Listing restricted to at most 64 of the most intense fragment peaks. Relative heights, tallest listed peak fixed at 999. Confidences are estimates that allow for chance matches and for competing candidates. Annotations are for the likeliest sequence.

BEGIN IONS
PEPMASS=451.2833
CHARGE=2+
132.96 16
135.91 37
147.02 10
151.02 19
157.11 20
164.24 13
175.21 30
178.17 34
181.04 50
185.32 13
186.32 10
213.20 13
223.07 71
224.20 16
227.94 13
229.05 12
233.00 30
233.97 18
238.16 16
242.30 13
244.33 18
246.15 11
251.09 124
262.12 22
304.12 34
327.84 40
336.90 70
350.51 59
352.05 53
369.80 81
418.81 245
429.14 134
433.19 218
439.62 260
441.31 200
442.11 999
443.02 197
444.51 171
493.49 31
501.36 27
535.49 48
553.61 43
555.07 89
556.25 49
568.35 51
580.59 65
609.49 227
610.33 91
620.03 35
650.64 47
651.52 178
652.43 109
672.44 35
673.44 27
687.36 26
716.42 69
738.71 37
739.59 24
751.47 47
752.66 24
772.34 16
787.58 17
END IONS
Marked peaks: 493.49: y4 | 580.59: y5 | 651.52: y6 | 738.71: y7 | 369.80: y7^2+ | 251.09: b2 | 751.47: b7 | 233.00: b2-18 | 304.12: b3-18 | 223.07: a2 | 442.11: precursor-18^2+ | 752.66: b7 iso1
Possible peptides:
1. YSASK(+4)PLK(+4) - 99%
Modified residues: a SILAC label on K5 and a SILAC label on K8; Chemical formula: C41H60[2H]8N10O12; Theoretical neutral mass: 900.5520 Da; Bonds covered: 5 of 7; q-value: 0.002; Organism: Homo sapiens; Neutral mass: 900.552 Da; Residues whose order the peaks leave open: K5-L7

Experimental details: In terms of species, the sample is from Homo sapiens. Sample details: strain: Flp-In T-REx 293; material: cells; time: 3 h induction. Enzyme used for proteolysis: trypsin. MS used: LTQ Orbitrap Elite. Fragment masses are of low resolution, good to about 0.5 m/z.